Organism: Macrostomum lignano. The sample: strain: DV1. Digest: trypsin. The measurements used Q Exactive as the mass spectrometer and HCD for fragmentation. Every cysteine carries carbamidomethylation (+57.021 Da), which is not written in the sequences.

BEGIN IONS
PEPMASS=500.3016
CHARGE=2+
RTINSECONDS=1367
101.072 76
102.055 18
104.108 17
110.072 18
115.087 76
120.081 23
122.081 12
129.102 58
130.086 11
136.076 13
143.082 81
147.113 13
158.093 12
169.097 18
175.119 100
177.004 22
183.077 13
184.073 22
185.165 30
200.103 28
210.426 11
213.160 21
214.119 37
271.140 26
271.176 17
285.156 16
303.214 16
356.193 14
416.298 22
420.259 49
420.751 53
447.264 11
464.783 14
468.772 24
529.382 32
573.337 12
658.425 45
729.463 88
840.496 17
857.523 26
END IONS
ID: AAQAELLKR 99%
Modifications: none; Chemical formula: C43H78N14O13; Mass error: +1.4 ppm; Explained intensity: 64%; Bond coverage: 8 of 8; Observed mass: 998.589 Da
Fragment assignments: y1+ (175.119); y6+ (729.463); b2+ (143.082); imm. Q (101.072); a2+ (115.087); y7-NH3++ (420.751); y7-H2O++ (420.259); y5+ (658.425); y4+ (529.382); internal AQ (200.103); y7+ (857.523); b3+ (271.140); y3+ (416.298); imm. E (102.055); y7-NH3+ (840.496); y2+ (303.214); y8++ (464.783); y1-NH3+ (158.093)